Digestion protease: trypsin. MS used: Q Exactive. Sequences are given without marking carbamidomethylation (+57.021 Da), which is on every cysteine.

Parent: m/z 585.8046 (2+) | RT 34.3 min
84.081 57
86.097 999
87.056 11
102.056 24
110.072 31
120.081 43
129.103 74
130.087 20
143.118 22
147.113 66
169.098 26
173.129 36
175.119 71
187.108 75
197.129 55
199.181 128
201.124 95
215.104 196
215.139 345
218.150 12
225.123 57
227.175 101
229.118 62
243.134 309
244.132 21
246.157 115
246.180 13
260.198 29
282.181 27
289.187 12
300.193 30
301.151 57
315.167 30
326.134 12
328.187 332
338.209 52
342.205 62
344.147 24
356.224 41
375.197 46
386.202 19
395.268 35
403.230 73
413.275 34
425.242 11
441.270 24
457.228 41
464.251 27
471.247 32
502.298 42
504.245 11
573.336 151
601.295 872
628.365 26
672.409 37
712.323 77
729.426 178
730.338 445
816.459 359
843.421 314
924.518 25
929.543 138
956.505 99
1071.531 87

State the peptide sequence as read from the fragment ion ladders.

Given a precursor m/z of 585.8046 and a charge of 2+, the neutral mass equals 1169.595 Da.

y series, read from the C-terminus, beginning at water plus a proton (19.018):
y1 175.119: +156.101 = R
y2 246.157: +71.038 = A
y3 375.197: +129.040 = E
y4 504.245: +129.048 = E
y5 601.295: +97.050 = P
y6 730.338: +129.043 = E
y7 843.421: +113.083 = L/I
y8 956.505: +113.084 = L/I
y9 1071.531: +115.026 = D
Going from the last y ion to the whole peptide (MH+): 99.07 = V

In the b series, reading runs from the N-terminus and begins at a proton (1.007):
b2 215.104: +214.097 = possibly D + V (order not shown)
b3 328.187: +113.083 = L/I
b4 441.270: +113.083 = L/I

Result: VDLLEPEEAR, 1169.593 Da (calculated). Caveat: nothing in these steps tells L from I.

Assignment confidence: 99%
Marked peaks: 86.097 Imm-L/I; 601.295 y5+; 730.338 y6+; 328.187 b3+; 843.421 y7+; 215.104 b2+; 199.181 internal LL-CO; 246.157 y2+; 227.175 internal LL; 956.505 y8+; 201.124 internal DL-CO; 1071.531 y9+; 712.323 y6-H2O+; 187.108 a2+; 175.119 y1+; 229.118 internal DL; 342.205 internal DLL; 301.151 y5++; 375.197 y3+; 413.275 a4+; 471.247 internal DLLE; 300.193 a3+; 441.270 b4+; 102.056 Imm-E; 504.245 y4+
Likely interfering peptide: ELLSGVAVNAAK [z=2] - 147.113 y1+; 218.150 y2+; 243.134 b2+; 289.187 y3+; 356.224 b3+; 403.230 y4+; 502.298 y5+; 573.336 y6+; 672.409 y7+; 729.426 y8+; 816.459 y9+; 929.543 y10+